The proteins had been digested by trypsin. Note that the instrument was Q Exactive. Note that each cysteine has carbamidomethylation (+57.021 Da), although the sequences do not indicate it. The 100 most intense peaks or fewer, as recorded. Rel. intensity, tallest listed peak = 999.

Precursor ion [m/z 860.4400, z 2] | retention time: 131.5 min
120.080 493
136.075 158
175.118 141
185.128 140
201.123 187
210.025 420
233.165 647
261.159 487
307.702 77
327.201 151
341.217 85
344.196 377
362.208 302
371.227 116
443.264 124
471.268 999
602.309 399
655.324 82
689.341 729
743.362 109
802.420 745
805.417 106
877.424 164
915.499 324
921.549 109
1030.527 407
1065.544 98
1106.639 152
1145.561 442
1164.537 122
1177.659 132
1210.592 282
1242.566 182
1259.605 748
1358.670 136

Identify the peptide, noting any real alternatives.
FLTVNDDILSMPQAR - secure, 99%

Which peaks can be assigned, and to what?
120.08 Imm-F; 175.12 y1; 201.12 internal TV; 233.17 a2; 261.16 b2; 344.20 b3-H2O; 362.21 b3; 443.26 b4-H2O; 471.27 y4; 602.31 y5; 689.34 y6; 802.42 y7; 915.50 y8; 1030.53 y9; 1145.56 y10; 1242.57 y11-NH3; 1259.61 y11; 1358.67 y12